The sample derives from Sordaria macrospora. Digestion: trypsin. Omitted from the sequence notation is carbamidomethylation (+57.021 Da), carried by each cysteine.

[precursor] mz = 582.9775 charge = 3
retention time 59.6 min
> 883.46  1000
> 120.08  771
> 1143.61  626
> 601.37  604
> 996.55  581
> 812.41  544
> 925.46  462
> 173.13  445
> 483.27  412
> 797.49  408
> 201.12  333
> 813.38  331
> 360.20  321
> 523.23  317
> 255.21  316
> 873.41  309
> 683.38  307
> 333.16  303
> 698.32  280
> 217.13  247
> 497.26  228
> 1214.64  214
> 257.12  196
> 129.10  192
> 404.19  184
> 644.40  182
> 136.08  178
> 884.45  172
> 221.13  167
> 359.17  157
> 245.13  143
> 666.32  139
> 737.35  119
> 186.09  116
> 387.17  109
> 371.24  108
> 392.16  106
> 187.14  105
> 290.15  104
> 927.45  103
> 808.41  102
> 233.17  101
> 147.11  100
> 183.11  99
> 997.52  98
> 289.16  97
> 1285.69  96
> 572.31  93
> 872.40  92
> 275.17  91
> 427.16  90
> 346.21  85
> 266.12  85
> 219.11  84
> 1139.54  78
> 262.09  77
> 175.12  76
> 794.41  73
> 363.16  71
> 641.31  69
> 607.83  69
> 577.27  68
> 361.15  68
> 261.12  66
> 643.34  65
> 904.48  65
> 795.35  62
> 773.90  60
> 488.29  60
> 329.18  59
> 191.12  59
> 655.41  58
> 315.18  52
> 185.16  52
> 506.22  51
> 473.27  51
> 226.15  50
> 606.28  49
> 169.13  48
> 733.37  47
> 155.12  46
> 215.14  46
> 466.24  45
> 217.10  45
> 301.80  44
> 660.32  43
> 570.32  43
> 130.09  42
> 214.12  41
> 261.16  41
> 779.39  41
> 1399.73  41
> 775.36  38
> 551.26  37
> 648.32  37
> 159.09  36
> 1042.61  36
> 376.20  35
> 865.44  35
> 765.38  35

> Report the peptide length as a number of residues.
The peptide has 16 residues.

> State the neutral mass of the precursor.
The calculation (m/z − 1.00728) × 3 returns 1745.911 Da.

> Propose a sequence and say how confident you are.
  VTFNAAFIAETVHQAK, probability 99%

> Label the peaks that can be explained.
147.11 = y1, 346.21 = y3, 483.27 = y4, 683.38 = y6, 812.41 = y7, 883.46 = y8, 996.55 = y9, 1143.61 = y10, 572.31 = y10^2+, 1214.64 = y11, 607.83 = y11^2+, 1285.69 = y12, 643.34 = y12^2+, 1399.73 = y13, 773.90 = y14^2+, 201.12 = b2, 765.38 = b14^2+, 129.10 = y1-H2O, 130.09 = y1-NH3, 329.18 = y3-NH3, 466.24 = y4-NH3, 794.41 = y7-H2O, 865.44 = y8-H2O, 183.11 = b2-H2O, 733.37 = b7-H2O, 173.13 = a2, 257.12 = int. NAA, 290.15 = int. AAF, 333.16 = int. FNA, 363.16 = int. TFN, 404.19 = int. FNAA
Probably mixed in: KPYVLPVPFM[+15.9949]NVLNGGSHAGGR/4 at m/z 582.31, with 175.12 = y1, 226.15 = b2, 289.16 = y3, 360.20 = y4, 488.29 = b4, 497.26 = y5, 601.37 = b5, 641.31 = y7, 797.49 = b7, 925.46 = y10